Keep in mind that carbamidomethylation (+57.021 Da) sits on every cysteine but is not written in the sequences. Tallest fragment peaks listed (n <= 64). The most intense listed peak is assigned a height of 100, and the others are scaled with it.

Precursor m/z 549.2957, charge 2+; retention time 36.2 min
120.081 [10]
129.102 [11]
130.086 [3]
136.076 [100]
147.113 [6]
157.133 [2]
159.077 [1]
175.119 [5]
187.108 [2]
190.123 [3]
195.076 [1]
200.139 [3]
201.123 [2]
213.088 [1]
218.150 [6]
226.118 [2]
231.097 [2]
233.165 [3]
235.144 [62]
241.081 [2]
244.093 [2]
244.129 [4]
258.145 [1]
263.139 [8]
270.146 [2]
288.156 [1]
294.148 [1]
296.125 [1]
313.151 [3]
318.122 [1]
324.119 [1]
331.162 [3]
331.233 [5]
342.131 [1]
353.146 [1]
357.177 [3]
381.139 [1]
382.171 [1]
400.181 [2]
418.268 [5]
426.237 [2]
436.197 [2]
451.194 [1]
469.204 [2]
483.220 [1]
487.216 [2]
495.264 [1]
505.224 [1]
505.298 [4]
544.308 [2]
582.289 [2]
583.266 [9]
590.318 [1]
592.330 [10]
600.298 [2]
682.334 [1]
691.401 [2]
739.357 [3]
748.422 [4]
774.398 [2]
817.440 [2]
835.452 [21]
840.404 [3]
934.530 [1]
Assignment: YVSGVSSSLAK
How sure: 0.99
PTMs: none; Theoretical neutral mass: 1096.5764 Da; Mass error: +0.4 ppm; Share of listed intensity explained: 74%; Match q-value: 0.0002; Protein match: Tex protein, putative (TDE_1012, Q73NY8); Position in protein: 509-519; Organism: Treponema denticola; Residues whose order the peaks leave open: Y1-V2
Fragment assignments:
120.081 [10] <unknown>
129.102 [11] <y1-H2O>
130.086 [3] <y1-NH3>
136.076 [100] <imm. Y>
147.113 [6] <y1>
157.133 [2] <unknown>
159.077 [1] <unknown>
175.119 [5] <unknown>
187.108 [2] <internal VS>
190.123 [3] <unknown>
195.076 [1] <unknown>
200.139 [3] <y2-H2O>
201.123 [2] <y2-NH3>
213.088 [1] <unknown>
218.150 [6] <y2>
226.118 [2] <internal VSG-H2O>
231.097 [2] <unknown>
233.165 [3] <unknown>
235.144 [62] <a2>
241.081 [2] <unknown>
244.093 [2] <unknown>
244.129 [4] <internal VSG>
258.145 [1] <unknown>
263.139 [8] <b2>
270.146 [2] <unknown>
288.156 [1] <y6-NH3^2>
294.148 [1] <unknown>
296.125 [1] <unknown>
313.151 [3] <unknown>
318.122 [1] <unknown>
324.119 [1] <unknown>
331.162 [3] <internal SGVS>
331.233 [5] <y3>
342.131 [1] <unknown>
353.146 [1] <unknown>
357.177 [3] <unknown>
381.139 [1] <unknown>
382.171 [1] <unknown>
400.181 [2] <unknown>
418.268 [5] <y4>
426.237 [2] <unknown>
436.197 [2] <unknown>
451.194 [1] <unknown>
469.204 [2] <unknown>
483.220 [1] <unknown>
487.216 [2] <unknown>
495.264 [1] <unknown>
505.224 [1] <unknown>
505.298 [4] <y5>
544.308 [2] <unknown>
582.289 [2] <unknown>
583.266 [9] <unknown>
590.318 [1] <unknown>
592.330 [10] <y6>
600.298 [2] <unknown>
682.334 [1] <unknown>
691.401 [2] <y7>
739.357 [3] <unknown>
748.422 [4] <y8>
774.398 [2] <unknown>
817.440 [2] <y9-H2O>
835.452 [21] <y9>
840.404 [3] <unknown>
934.530 [1] <unknown>

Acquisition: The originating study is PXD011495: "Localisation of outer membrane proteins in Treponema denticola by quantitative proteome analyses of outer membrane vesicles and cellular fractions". The sample material stems from Treponema denticola ATCC 35405. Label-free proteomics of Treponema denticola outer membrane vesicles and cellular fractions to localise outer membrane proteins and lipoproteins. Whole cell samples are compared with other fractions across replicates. Experimental condition: strain: ATCC 35405. The proteins had been digested by trypsin. Recorded on Q Exactive.